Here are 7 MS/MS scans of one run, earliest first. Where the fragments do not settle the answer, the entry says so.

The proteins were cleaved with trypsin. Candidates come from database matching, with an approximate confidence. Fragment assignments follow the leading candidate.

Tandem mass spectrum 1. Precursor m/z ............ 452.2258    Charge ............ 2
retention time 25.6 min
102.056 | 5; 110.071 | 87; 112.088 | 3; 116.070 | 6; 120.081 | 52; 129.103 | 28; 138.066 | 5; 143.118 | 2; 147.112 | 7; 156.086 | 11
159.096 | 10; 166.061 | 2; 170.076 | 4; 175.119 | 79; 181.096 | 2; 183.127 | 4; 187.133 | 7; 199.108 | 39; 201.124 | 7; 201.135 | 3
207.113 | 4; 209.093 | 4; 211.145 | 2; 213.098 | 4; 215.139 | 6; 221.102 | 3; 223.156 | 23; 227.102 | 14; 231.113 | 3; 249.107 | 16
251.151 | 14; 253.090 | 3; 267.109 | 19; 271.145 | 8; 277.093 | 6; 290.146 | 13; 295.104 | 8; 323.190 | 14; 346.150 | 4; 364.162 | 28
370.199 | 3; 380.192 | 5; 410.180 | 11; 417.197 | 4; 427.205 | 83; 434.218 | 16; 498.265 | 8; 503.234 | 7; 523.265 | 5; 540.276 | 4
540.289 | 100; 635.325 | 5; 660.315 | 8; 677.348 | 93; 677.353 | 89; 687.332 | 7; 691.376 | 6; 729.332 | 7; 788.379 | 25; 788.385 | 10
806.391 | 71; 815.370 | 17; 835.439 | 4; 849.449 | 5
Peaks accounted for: 175.119: y1+, 290.146: y2+, 427.205: y3+, 540.289: y4+, 677.348: y5+, 806.391: y6+, 227.102: b2+, 364.162: b3+, 729.332: b6+, 410.180: y3-NH3+, 523.265: y4-NH3+, 660.315: y5-NH3+, 788.379: y6-H2O+, 209.093: b2-H2O+, 346.150: b3-H2O+, 199.108: a2+, 223.156: HI-CO internal, 251.151: HI internal, 267.109: EH internal, 380.192: EHI internal, 503.234: HIHD internal, 102.056: imm(E), 110.071: imm(H), 112.088: imm(R-NH3)
Candidate: PEHIHDR
Estimated probability: 0.99
Intensity explained: 65% | Peptide ends: one end was not made by the enzyme

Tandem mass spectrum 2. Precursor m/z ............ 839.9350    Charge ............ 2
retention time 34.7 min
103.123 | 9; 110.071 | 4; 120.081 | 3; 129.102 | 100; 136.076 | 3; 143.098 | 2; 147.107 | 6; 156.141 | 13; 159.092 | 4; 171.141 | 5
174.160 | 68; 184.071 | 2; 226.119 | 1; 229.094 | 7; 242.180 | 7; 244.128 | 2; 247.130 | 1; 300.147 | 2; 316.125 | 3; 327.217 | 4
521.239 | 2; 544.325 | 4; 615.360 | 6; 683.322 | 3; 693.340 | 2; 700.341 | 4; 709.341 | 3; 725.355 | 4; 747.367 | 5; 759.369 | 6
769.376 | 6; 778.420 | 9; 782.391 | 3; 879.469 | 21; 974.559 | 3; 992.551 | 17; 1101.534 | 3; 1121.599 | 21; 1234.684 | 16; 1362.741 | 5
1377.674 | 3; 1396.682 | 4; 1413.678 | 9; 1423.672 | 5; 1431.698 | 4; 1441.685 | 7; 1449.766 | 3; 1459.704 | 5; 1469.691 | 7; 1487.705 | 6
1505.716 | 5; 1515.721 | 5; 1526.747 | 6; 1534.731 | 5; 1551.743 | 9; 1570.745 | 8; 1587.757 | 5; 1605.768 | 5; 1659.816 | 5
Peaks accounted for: 544.325: y5+, 615.360: y6+, 778.420: y7+, 879.469: y8+, 992.551: y9+, 1121.599: y10+, 1234.684: y11+, 1362.741: y12+, 1449.766: y13+, 229.094: b2+, 316.125: b3+, 974.559: y9-H2O+, 136.076: imm(Y)
Candidate: NNSQLEITYAGVVNR selected as M+1
Estimated probability: 0.99
Intensity explained: 24%

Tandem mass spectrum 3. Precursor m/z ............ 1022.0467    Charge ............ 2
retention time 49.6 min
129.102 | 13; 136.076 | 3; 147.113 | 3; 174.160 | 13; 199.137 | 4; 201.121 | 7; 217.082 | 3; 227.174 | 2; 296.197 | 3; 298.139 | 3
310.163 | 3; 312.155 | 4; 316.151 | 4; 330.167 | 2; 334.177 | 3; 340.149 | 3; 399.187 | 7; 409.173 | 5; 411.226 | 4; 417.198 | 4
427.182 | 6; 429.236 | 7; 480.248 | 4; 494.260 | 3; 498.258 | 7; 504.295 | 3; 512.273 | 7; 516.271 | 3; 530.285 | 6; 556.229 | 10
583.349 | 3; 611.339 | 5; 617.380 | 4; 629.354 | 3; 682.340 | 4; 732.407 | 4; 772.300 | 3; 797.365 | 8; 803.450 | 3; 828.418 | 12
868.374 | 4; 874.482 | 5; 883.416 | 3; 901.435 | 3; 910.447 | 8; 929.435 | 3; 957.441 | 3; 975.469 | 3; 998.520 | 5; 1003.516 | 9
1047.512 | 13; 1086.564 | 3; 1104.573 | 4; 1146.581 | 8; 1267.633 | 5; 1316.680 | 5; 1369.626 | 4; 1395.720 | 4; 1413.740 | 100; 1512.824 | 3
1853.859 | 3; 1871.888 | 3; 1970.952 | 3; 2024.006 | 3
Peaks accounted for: 147.113: y1+, 411.226: y3+, 682.340: y6+, 797.365: y7+, 910.447: y8+, 1047.512: y9+, 1146.581: y10+, 1316.680: y12+, 1413.740: y13+, 1512.824: y14+, 201.121: b2+, 429.236: b4+, 530.285: b5+, 629.354: b6+, 129.102: y1-H2O+, 1395.720: y13-H2O+, 296.197: b3-H2O+, 512.273: b5-H2O+, 611.339: b6-H2O+, 217.082: DT internal, 298.139: SLD-H2O internal, 312.155: LDT-H2O internal, 316.151: SLD internal, 330.167: LDT internal, 417.198: SLDT internal, 504.295: PGIVH internal, 617.380: PGIVHI internal, 136.076: imm(Y)
Candidate: LSLDTVPGIVHIDAAETYK selected as M+1
Estimated probability: 0.99
Intensity explained: 60%

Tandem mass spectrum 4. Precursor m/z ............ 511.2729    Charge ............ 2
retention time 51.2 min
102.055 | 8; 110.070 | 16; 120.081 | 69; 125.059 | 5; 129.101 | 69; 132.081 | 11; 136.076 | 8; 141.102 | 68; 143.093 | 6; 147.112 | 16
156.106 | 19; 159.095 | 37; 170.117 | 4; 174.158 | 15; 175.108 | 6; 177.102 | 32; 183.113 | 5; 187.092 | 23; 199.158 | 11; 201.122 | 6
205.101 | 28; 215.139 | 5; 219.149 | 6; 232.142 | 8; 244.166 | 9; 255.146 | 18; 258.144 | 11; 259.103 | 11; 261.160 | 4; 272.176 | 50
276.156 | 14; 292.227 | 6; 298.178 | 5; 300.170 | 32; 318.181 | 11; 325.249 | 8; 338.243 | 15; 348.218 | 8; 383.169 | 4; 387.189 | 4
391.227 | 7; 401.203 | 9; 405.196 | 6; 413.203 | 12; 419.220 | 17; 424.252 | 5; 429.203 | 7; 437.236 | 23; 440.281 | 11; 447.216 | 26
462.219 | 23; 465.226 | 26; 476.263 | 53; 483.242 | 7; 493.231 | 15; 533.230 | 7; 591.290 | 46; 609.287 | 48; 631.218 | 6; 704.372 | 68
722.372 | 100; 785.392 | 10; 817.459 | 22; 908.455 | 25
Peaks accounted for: 147.112: y1+, 276.156: y2+, 405.196: y3+, 462.219: y4+, 609.287: y5+, 722.372: y6+, 908.455: y7+, 300.170: b2+, 129.101: y1-H2O+, 258.144: y2-H2O+, 387.189: y3-H2O+, 272.176: a2+, 318.181: LFG internal, 102.055: imm(E), 120.081: imm(F)
Candidate: LWLFGEEK
Estimated probability: 0.99
Intensity explained: 38% | Peptide ends: one end was not made by the enzyme

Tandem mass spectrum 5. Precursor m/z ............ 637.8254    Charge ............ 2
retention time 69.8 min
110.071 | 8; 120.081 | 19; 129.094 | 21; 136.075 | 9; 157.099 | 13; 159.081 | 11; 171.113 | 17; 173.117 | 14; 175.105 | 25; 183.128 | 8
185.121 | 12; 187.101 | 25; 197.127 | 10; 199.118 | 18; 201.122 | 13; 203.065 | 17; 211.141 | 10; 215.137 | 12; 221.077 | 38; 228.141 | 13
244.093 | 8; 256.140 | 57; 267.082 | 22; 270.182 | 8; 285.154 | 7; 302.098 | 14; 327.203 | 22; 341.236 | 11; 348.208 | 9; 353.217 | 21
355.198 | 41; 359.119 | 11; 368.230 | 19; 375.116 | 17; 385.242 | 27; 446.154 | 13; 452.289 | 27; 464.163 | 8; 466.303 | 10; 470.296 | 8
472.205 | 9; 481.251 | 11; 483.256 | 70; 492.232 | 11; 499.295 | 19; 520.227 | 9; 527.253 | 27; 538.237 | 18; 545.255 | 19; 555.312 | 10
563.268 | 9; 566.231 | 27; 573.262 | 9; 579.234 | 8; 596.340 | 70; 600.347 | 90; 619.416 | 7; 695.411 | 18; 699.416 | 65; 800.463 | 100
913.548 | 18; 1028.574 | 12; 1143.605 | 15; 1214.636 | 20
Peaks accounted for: no ion series assigned
Candidate: none found

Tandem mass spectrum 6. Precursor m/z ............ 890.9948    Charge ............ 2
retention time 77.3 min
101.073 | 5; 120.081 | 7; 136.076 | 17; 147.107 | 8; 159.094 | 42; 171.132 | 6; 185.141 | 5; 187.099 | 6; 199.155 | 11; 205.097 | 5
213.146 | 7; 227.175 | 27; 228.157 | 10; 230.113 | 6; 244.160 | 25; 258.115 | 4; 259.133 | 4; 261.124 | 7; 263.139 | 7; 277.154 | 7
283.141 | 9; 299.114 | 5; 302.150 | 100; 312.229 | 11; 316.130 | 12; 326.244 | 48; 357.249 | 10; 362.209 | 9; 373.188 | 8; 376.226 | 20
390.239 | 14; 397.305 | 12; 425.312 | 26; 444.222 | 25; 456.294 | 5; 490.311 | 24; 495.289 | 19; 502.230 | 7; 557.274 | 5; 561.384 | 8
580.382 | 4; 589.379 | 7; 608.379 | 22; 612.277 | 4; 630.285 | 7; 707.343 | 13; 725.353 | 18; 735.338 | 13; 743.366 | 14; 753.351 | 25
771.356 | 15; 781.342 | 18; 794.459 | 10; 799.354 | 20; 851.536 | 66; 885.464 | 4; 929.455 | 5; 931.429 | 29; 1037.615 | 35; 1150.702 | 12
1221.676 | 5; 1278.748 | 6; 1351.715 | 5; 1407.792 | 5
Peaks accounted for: 357.249: y3+, 851.536: y8+, 1037.615: y9+, 1150.702: y10+, 1278.748: y11+, 1407.792: y12+, 373.188: b3+, 502.230: b4+, 630.285: b5+, 743.366: b6+, 929.455: b7+, 612.277: b5-H2O+, 725.353: b6-H2O+, 283.141: PGQ internal, 326.244: LVL internal, 557.274: WEQL internal, 608.379: PGQLVL internal, 159.094: imm(W)
Candidate: SVWEQLWPGQLVLPK selected as M+1
Estimated probability: 0.90
Intensity explained: 34%

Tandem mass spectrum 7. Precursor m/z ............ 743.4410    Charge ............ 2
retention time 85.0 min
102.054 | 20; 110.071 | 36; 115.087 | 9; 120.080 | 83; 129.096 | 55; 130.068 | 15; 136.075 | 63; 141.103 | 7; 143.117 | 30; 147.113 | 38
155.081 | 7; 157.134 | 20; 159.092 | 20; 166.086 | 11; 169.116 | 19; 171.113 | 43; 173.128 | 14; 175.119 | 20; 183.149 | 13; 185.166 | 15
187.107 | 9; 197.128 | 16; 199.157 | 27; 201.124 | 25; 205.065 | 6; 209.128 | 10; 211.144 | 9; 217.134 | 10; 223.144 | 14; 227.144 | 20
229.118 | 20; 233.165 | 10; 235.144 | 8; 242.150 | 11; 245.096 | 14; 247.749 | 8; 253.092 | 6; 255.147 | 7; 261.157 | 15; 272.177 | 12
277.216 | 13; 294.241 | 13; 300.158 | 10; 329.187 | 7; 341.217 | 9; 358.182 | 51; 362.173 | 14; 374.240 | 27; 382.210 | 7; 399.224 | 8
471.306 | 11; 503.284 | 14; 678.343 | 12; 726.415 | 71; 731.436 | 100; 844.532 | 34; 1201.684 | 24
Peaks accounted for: 147.113: y1+, 261.157: y2+, 374.240: y3+, 844.532: y7+, 1201.684: y10+, 171.113: b2+, 399.224: b4+, 143.117: a2+, 300.158: AID internal, 341.217: LLN internal, 102.054: imm(E), 120.080: imm(F)
Candidate: VAIDEIIPFLLNK selected as M+1
Estimated probability: 0.99
Intensity explained: 28%